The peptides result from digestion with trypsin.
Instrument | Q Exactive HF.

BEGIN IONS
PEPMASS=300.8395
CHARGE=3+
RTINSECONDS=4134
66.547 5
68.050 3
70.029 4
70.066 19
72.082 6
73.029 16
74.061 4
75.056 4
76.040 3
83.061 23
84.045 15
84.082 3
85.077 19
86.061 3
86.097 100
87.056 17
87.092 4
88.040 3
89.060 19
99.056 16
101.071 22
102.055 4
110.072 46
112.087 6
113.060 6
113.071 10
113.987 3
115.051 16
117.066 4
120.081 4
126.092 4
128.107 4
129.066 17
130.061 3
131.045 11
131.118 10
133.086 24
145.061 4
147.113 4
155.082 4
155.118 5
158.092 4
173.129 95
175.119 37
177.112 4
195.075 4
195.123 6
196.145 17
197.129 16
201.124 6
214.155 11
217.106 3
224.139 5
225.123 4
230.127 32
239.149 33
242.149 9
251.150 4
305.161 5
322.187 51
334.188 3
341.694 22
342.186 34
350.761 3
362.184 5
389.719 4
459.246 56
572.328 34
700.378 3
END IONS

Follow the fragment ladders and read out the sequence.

Neutral precursor mass: 899.497 Da, from m/z 300.8395 at charge 3+.

y series (read from the C-terminus; start 19.018, water plus a proton):
y1 175.119: +156.101 = R
y2 322.187: +147.068 = F
y3 459.246: +137.059 = H
y4 572.328: +113.082 = L/I
y5 700.378: +128.050 = Q
Intact peptide (MH+) less the final y ion: 200.13 = a gap, perhaps L/I + S, or T + V

Partial sequence: {200.13}QLHFR. L is written for L/I.

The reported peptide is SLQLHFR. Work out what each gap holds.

Gap 200.13 -> SL (200.116)
Calculated mass 899.498 Da; observed 899.497 Da.

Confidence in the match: 99%
Peaks accounted for: 86.097 [imm. L/I] | 173.129 [a2] | 459.246 [y3] | 322.187 [y2] | 110.072 [imm. H] | 175.119 [y1] | 342.186 [y5-NH3^2+] | 572.328 [y4] | 230.127 [y3^2+] | 101.071 [imm. Q] | 84.045 [imm. Q-NH3] | 214.155 [internal LQ-CO] | 242.149 [internal LQ] | 112.087 [imm. R-NH3] | 201.124 [b2] | 305.161 [y2-NH3] | 120.081 [imm. F] | 158.092 [y1-NH3] | 251.150 [internal LH] | 700.378 [y5]